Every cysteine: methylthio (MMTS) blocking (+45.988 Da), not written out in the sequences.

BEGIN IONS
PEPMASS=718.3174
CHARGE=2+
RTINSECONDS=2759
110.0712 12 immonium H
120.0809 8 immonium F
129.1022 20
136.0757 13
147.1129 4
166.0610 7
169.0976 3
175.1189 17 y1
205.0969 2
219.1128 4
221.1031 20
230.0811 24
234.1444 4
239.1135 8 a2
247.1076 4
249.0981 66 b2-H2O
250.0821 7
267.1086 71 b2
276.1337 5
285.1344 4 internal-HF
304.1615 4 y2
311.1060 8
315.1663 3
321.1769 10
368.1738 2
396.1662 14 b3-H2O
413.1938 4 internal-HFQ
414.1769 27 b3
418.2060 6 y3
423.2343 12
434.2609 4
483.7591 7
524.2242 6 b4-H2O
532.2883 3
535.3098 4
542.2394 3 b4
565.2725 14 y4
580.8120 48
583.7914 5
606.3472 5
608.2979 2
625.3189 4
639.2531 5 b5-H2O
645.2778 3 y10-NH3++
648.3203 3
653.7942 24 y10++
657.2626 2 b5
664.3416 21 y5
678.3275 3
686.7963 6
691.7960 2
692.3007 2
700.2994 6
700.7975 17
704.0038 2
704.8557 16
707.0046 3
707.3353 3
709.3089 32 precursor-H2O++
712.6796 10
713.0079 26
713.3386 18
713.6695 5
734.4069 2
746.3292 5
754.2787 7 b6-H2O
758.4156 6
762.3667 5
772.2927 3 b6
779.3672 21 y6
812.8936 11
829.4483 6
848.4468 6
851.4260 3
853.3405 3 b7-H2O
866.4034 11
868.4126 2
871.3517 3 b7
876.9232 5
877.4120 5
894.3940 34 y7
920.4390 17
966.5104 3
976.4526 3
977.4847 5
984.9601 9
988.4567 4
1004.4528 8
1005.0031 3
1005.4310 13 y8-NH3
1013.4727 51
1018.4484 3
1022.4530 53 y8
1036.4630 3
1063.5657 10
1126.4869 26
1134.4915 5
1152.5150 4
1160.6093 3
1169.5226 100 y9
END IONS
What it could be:
1) EHFQDDVFNER 0.99
PTMs: none; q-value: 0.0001; Species: Rattus norvegicus; Neutral mass: 1434.620 Da; Order taken from the database: none
Likely co-fragmented peptide: FGAPPHAGGGIGLER [z=2] - 205.0969 (b2), 276.1337 (b3), 758.4156 (y8), 829.4483 (y9), 966.5104 (y10), 1063.5657 (y11), 1160.6093 (y12)

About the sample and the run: Material from Rattus norvegicus was analysed. Sample details: strain: BXH6 recombinant inbred; material: liver; genotype: Tuft1 nonsense mutant. Digested with trypsin. Instrument: Orbitrap Exploris 480, HCD.